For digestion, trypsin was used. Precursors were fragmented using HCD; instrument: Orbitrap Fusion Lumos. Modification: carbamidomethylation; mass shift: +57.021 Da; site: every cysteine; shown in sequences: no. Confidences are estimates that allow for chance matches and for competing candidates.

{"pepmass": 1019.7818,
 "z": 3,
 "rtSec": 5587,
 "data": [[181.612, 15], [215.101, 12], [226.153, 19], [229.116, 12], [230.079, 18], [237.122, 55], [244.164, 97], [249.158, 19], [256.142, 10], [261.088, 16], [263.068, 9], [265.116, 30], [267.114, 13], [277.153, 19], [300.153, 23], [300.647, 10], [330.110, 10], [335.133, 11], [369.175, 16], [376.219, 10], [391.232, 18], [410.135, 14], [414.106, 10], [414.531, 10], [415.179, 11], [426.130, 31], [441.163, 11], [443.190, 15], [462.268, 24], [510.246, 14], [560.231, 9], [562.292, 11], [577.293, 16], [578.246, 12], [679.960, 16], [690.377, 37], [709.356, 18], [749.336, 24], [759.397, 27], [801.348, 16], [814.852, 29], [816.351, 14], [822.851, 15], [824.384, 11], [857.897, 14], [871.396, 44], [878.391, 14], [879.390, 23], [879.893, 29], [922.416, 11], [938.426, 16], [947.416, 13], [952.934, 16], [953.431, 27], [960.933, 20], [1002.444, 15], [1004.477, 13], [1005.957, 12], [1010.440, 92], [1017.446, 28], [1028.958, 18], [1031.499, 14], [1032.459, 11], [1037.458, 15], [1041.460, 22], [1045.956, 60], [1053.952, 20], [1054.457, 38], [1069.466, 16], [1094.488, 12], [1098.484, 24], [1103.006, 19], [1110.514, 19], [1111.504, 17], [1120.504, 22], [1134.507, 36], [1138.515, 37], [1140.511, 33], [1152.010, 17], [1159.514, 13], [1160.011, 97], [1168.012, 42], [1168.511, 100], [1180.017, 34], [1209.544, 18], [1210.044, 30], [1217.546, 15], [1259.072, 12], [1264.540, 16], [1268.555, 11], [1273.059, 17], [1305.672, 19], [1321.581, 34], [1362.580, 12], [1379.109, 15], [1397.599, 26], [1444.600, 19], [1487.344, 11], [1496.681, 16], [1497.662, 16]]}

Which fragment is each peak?
* 562.292 = y6
* 709.356 = y7
* 824.384 = y8
* 938.426 = y9
* 947.416 = y17-H2O++
* 1005.957 = y18++
* 1032.459 = y19-H2O++
* 1041.460 = y19++
* 1069.466 = y10
* 1098.484 = y20++
* 1140.511 = y11
* 1180.017 = y21++
* 1264.540 = y22-NH3++
* 1268.555 = y12
* 1273.059 = y22++
* 1321.581 = y23++
* 1397.599 = y13
* 1496.681 = y14

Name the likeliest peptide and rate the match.
EATNPWYNAVYDHVEQAMNDFSAATGR
ID confidence: almost certain, 99%

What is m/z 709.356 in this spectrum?
The ion at m/z 709.356 is y7, corresponding to the last 7 residues (FSAATGR), charge 1+.

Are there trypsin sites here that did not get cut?
Zero.